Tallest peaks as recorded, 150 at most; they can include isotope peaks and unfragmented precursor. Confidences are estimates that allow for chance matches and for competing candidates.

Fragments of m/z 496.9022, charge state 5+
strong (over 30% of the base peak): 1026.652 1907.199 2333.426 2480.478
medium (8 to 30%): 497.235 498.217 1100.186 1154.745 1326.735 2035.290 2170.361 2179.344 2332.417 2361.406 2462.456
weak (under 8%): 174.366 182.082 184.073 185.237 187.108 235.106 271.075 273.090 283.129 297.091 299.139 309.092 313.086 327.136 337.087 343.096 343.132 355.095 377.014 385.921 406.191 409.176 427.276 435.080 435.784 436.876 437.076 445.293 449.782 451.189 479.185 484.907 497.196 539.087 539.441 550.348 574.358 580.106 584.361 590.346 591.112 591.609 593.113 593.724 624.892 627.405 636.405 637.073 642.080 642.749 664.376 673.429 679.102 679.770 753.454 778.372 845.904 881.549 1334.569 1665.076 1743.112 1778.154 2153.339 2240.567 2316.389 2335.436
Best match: GRVRTKTVKKAARVIIEKYYT
Confidence: 90%
Elemental formula: C112H194N34O29 | Monoisotopic mass: 2479.4751 Da | Mass error: -0.2 ppm | Source protein: Small ribosomal subunit protein eS17 (RPS17, P08708) | Location: 2-22 | Organism: Homo sapiens | Measured neutral mass: 2479.475 Da | Stretches of unproven order: G1-V8, A11-I15
Explained peaks:
  283.129 y2
  1326.735 y11
  449.782 b8(2+)
  1026.652 b9
  1154.745 b10
  1665.076 b15
  1778.154 b16
  1907.199 b17
  636.405 b17(3+)
  2035.290 b18
  679.102 b18(3+)
  2361.406 b20
  2333.426 a20
  2480.478 p
  427.276 int(KAAR)

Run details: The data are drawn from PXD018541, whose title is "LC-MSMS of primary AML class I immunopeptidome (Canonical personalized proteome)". The sample material stems from Homo sapiens. Sample details: material: leukemic blasts; clinical group: acute myeloid leukemia; extract: MHC class I peptides. Digestion enzyme: none used. The mass spectrometer was Q Exactive HF.